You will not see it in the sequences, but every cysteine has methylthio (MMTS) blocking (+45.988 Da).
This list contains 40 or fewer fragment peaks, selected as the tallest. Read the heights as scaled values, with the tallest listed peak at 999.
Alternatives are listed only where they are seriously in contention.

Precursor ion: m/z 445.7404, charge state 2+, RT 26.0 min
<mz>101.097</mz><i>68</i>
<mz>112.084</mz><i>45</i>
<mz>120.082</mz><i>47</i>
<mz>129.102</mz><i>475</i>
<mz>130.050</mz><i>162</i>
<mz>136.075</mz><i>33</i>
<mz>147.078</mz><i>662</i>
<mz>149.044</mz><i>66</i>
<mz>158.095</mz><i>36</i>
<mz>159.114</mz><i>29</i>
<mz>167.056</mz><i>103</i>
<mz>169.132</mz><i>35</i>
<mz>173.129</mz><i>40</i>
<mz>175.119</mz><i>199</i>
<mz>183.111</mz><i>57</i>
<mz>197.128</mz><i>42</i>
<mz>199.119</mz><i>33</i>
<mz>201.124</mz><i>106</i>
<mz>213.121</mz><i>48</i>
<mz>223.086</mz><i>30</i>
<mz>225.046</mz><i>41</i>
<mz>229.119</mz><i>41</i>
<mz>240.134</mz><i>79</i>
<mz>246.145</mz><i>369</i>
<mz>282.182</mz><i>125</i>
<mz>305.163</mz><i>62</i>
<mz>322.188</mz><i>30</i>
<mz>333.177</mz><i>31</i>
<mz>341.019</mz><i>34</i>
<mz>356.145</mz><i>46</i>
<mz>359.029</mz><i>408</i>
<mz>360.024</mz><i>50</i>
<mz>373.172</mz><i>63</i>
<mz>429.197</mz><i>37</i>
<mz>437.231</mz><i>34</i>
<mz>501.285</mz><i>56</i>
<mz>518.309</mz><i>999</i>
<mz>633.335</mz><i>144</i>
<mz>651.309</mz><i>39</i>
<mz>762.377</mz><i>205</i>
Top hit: KEDPVFR
P(correct): 0.99
PTMs: none
Calculated mass: 889.4658 Da
Precursor error: +0.5 ppm
Protein's organism: Solanum tuberosum
Interpreted peaks:
| m/z | ion |
|---|---|
| 518.309 | y4 |
| 762.377 | y6 |
| 175.119 | y1 |
| 633.335 | y5 |
| 240.134 | b2-H2O |
| 373.172 | b3 |
| 305.163 | y2-NH3 |
| 501.285 | y4-NH3 |
| 120.082 | F immonium |
| 356.145 | b3-NH3 |
| 158.095 | y1-NH3 |
| 437.231 | prec-NH3++ |
| 322.188 | y2 |

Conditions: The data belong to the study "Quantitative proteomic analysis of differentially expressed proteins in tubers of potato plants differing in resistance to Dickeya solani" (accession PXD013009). Sample origin: Solanum tuberosum. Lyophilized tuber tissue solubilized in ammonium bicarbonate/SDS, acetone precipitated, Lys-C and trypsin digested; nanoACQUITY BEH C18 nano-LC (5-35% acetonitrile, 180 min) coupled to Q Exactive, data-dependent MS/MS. Proteins were digested with trypsin. What were the spectra measured on? Q Exactive.